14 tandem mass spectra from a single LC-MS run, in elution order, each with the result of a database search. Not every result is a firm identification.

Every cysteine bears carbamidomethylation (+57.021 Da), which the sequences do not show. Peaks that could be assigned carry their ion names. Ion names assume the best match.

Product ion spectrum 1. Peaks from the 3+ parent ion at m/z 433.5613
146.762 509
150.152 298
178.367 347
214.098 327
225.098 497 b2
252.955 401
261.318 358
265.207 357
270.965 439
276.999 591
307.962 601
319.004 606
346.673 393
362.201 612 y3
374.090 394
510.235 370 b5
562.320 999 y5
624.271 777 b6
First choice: SHGEVNISLSQK 90%
Mods: none
Explained intensity: 37%

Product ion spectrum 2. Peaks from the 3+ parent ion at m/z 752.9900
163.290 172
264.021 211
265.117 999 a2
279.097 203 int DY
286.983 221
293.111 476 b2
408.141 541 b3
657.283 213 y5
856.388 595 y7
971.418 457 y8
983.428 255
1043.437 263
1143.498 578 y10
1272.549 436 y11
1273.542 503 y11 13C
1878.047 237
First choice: YEDYTAEIETADAQESHER 90%
Mods: none
Explained intensity: 79%

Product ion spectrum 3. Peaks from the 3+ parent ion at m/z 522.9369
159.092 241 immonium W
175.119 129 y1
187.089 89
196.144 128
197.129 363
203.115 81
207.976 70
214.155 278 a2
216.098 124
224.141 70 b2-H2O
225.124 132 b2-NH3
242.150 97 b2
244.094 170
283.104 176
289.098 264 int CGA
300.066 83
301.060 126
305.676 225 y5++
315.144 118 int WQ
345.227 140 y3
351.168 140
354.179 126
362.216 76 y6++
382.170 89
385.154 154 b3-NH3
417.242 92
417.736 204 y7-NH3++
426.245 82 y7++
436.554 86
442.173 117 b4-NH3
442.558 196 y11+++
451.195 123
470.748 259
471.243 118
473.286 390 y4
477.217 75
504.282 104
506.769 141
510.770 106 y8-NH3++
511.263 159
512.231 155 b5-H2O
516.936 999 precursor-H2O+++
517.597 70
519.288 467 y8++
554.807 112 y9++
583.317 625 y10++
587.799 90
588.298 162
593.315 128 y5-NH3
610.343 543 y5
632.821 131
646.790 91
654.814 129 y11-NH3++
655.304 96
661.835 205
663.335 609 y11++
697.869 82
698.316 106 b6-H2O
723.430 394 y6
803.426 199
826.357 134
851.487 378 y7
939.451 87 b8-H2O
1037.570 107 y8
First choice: QLCGAWQIHQGIR 99%
Mods: only the fixed ones
Explained intensity: 65%

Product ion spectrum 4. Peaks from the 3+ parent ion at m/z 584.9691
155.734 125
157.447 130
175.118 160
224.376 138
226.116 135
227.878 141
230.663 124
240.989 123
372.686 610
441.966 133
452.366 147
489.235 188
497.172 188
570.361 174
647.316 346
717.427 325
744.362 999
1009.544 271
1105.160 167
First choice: not identified

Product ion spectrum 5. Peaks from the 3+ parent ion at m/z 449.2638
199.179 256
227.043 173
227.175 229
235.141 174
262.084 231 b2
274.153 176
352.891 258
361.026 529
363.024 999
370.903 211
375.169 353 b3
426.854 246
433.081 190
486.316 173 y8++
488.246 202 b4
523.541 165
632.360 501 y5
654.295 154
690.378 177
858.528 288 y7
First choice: TCLLLLEEVKK 90%
Mods: only the fixed ones
Explained intensity: 31%

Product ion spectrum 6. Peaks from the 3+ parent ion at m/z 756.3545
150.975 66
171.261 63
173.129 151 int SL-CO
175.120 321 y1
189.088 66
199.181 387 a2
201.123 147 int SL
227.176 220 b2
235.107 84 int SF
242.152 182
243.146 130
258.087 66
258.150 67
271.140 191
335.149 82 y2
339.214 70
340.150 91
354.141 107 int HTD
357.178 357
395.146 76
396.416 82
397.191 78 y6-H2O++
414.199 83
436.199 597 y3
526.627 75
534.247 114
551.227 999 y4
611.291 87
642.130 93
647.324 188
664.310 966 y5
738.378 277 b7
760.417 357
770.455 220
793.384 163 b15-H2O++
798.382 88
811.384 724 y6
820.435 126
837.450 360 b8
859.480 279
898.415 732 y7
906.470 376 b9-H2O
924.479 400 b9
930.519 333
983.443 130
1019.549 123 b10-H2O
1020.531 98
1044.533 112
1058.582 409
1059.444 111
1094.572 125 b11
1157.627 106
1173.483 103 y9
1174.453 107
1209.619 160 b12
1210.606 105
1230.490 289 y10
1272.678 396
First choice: LIASHTDVSLGDCSFLDTCR 99%
Mods: only the fixed ones
Explained intensity: 61%

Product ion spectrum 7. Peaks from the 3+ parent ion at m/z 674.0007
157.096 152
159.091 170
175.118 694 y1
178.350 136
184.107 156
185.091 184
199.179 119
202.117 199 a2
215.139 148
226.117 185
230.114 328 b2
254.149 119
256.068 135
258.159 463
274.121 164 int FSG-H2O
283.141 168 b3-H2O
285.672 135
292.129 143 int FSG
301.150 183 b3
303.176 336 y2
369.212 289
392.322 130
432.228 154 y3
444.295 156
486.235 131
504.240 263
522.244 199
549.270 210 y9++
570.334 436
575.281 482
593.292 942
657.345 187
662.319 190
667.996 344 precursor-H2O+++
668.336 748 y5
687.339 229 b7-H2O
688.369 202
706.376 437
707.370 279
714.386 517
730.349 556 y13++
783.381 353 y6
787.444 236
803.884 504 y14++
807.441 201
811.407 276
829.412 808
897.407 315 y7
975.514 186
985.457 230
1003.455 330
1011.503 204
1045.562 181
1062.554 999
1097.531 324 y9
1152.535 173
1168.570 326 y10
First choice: QTAIFSGFASLNDHVEQR 99%
Mods: none
Explained intensity: 37%

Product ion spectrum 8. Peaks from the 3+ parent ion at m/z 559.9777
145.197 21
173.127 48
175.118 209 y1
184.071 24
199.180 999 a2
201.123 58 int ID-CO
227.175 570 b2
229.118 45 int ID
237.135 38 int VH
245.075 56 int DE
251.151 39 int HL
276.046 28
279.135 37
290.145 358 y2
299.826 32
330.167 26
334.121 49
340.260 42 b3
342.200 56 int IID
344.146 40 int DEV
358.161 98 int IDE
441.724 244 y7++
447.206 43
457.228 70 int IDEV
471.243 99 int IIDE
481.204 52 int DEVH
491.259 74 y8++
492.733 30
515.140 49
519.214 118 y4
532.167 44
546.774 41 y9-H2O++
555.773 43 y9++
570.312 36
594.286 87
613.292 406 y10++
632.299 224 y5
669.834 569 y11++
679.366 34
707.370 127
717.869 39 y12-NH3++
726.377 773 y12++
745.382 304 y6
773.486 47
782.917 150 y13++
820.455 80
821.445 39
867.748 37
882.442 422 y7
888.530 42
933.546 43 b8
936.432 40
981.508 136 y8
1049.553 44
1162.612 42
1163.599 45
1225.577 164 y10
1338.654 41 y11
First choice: LLIIDEVHLLNDDR 99%
Mods: none
Explained intensity: 85%

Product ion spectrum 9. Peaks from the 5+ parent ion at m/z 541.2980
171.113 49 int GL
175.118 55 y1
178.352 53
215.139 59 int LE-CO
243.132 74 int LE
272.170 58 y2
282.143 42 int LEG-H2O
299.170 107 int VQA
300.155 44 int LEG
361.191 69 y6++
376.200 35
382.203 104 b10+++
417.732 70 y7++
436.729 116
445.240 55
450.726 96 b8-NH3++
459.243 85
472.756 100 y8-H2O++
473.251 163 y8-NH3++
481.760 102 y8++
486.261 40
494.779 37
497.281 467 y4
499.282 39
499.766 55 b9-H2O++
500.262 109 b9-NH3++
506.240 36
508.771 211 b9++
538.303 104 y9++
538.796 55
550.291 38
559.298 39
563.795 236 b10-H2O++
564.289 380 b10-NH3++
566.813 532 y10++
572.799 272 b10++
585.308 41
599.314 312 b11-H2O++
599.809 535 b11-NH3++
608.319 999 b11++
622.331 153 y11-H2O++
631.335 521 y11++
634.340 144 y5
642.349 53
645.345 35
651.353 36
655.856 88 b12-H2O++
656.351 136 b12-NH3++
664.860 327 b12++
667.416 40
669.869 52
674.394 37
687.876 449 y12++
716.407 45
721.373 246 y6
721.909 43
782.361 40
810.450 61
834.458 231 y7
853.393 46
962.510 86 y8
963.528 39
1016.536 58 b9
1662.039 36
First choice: QQGHRPNVVQALLEGLQLSHPQPR 99%
Mods: none
Explained intensity: 86%

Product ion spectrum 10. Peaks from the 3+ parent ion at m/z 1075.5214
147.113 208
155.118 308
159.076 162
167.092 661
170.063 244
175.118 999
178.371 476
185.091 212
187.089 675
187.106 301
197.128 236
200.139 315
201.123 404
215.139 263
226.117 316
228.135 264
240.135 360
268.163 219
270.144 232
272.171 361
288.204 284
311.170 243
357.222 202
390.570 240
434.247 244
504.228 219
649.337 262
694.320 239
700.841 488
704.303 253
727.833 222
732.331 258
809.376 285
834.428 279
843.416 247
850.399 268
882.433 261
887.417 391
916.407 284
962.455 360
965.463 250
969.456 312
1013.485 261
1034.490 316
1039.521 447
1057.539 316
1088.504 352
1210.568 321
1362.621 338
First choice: not identified

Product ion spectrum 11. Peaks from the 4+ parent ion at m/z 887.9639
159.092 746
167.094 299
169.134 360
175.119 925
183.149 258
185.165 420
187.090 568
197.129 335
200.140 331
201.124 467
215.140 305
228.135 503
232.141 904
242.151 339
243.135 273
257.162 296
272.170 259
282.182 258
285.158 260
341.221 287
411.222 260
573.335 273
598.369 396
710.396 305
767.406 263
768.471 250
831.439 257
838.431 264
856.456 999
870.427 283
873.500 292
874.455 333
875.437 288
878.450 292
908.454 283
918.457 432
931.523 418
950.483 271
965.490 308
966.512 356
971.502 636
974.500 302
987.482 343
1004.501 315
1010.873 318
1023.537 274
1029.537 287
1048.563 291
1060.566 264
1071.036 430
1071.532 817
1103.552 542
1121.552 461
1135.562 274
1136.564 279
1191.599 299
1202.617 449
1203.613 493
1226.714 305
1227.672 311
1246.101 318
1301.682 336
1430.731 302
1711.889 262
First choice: unidentified

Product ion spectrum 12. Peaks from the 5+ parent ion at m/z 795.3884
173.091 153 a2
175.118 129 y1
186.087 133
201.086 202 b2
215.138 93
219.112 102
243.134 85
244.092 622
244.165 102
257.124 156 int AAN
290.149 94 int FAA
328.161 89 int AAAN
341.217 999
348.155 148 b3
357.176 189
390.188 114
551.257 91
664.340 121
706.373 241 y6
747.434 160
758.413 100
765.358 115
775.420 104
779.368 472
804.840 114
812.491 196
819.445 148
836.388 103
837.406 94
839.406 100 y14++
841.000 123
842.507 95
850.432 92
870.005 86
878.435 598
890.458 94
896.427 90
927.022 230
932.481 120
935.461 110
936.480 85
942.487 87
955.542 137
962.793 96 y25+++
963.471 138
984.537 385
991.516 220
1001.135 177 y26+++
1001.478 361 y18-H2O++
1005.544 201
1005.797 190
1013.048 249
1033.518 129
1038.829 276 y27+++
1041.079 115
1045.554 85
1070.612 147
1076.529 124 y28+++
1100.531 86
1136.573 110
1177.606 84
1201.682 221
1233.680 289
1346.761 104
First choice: AEFAAANAIIDSLCQHLQAVGDHNEYESVIGSIHHR 90%
Mods: only the fixed ones
Explained intensity: 21%

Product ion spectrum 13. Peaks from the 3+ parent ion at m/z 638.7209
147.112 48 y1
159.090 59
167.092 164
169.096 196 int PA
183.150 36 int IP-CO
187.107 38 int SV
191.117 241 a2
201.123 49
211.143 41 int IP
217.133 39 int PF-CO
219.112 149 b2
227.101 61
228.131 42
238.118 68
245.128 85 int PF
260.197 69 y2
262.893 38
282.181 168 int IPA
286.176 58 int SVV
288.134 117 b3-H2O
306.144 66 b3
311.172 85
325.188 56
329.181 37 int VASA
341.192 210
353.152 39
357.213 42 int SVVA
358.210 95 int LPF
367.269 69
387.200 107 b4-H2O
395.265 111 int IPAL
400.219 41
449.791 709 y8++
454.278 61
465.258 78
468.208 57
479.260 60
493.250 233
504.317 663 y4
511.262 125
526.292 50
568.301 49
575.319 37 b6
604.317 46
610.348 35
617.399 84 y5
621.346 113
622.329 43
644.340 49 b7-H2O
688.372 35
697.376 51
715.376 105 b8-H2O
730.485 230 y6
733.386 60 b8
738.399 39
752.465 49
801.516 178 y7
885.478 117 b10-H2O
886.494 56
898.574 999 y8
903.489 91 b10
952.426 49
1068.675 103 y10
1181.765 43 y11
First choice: AFSVVASALGIPALLPFLK 99%
Mods: none
Explained intensity: 70%

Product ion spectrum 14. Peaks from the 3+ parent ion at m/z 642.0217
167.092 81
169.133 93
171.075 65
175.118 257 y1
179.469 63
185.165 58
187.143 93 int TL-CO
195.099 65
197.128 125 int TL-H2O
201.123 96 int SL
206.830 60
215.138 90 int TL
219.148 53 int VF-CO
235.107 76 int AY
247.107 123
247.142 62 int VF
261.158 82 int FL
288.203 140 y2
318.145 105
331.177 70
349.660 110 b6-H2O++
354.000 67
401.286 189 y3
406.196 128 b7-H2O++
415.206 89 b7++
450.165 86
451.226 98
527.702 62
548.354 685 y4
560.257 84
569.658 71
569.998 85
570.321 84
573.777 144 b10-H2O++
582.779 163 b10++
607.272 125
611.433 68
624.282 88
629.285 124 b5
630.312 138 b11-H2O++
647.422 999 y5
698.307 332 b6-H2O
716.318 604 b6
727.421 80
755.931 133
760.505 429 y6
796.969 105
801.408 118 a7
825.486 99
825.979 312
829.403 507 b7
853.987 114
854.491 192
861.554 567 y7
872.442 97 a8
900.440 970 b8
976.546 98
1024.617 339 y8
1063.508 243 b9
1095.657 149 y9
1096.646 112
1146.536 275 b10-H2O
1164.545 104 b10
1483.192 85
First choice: RDDLESLAYTLVFLLR 99%
Mods: none
Explained intensity: 74%

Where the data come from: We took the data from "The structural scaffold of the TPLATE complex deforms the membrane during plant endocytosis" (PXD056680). The sample was obtained from Arabidopsis thaliana. Proteolytic enzyme: trypsin.